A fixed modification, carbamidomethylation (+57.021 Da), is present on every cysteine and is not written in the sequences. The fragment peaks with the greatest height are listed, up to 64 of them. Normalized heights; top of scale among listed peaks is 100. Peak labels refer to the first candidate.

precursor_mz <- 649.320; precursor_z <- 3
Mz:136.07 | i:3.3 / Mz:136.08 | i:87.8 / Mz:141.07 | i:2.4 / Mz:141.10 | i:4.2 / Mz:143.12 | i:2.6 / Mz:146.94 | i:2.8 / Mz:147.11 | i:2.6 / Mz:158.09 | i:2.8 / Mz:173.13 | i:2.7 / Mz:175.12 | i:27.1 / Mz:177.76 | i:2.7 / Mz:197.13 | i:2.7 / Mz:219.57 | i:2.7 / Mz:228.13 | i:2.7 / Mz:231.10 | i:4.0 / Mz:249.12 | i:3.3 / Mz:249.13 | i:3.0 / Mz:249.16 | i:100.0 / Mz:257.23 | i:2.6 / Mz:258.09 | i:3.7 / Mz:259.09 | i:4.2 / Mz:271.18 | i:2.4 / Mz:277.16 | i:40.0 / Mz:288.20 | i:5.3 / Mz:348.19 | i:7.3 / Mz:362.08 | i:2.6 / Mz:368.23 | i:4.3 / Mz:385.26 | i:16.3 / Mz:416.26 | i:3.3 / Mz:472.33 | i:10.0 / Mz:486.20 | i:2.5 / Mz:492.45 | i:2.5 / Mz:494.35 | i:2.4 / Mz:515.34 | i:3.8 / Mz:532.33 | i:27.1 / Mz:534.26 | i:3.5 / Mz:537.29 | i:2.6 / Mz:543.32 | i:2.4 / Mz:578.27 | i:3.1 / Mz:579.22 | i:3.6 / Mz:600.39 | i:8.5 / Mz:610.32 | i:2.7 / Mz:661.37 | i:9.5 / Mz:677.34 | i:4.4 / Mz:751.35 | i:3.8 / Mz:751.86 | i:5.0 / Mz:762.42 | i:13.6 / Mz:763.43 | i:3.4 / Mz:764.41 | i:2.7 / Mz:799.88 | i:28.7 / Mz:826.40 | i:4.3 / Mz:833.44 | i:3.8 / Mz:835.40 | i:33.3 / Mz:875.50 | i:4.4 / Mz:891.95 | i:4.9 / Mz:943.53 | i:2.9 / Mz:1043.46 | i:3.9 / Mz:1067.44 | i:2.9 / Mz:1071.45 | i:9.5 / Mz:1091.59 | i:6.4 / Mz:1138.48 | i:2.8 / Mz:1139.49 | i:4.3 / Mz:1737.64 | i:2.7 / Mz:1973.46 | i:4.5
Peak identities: 175.12 y1, 288.20 y2, 385.26 y3, 532.33 y4, 661.37 y5, 762.42 y6, 875.50 y7, 751.35 y12++, 799.88 y13++, 835.40 y14++, 891.95 y15++, 277.16 b2, 348.19 b3, 1071.45 b9, 158.09 y1-NH3, 271.18 y2-NH3, 368.23 y3-NH3, 537.29 y9-H2O++, 826.40 y14-H2O++, 249.16 a2, 231.10 int TE, 258.09 int PC, 136.08 Y immonium
Shortlist:
#1 YIAPCLDSELTEFPLR, carrying a sodium ion in place of a proton (+21.982 Da) at an undetermined site - 90%
Protein: SPARC (Sparc, P07214); Species: Mus musculus; Observed mass: 1944.938 Da

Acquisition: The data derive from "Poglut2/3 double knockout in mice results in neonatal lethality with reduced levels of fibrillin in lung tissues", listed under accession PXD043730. The sample under study is from Mus musculus. The digesting enzyme was trypsin. Instrument: Q Exactive (fragmentation by HCD).